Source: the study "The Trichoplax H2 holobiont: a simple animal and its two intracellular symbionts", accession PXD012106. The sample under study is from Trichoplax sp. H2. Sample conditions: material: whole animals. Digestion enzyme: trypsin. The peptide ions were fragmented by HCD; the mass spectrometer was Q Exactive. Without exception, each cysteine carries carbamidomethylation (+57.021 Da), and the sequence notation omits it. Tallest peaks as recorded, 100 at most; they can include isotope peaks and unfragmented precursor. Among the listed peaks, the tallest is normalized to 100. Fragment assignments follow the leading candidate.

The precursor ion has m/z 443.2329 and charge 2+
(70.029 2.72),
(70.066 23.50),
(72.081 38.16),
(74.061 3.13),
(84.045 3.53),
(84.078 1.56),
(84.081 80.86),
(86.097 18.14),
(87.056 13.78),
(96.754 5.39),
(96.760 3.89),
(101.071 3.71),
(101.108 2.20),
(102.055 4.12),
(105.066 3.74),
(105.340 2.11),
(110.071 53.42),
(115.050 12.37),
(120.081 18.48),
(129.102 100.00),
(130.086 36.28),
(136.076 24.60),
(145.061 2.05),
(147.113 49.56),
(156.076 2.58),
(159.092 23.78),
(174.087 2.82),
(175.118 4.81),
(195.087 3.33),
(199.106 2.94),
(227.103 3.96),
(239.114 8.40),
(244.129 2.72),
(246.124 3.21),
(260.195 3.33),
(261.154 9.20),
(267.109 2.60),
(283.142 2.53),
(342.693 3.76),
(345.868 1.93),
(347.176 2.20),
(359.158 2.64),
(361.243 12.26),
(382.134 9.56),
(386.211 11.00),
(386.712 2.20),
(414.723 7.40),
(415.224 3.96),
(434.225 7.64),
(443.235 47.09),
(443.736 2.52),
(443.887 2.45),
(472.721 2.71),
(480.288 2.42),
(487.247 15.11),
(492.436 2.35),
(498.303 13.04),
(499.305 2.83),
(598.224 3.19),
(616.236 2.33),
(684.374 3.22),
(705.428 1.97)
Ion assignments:
m/z 147.11: y1
m/z 260.20: y2
m/z 361.24: y3
m/z 498.30: y4
m/z 684.37: y5
m/z 342.69: y5++
m/z 386.21: y6++
m/z 414.72: y7++
m/z 115.05: b2
m/z 129.10: y1-H2O
m/z 130.09: y1-NH3
m/z 480.29: y4-H2O
m/z 87.06: a2
m/z 174.09: a3
m/z 434.23: precursor-H2O++
m/z 443.24: precursor++
m/z 74.06: immonium T
m/z 84.08: immonium K-NH3
m/z 86.10: immonium L/I
m/z 101.11: immonium K
m/z 110.07: immonium H
m/z 159.09: immonium W
m/z 386.71: y6++ isotope
m/z 415.22: y7++ isotope
m/z 443.74: precursor++ isotope
m/z 499.31: y4 isotope
Candidate: GGSWHTIK, probability 99%
Mods: none
Chemical formula: C40H60N12O11
Error: +0.9 ppm
Protein: VPS10 domain-containing protein (TRIADDRAFT_58583, B3S339)
Residues: 450-457
Stretches of unproven order: none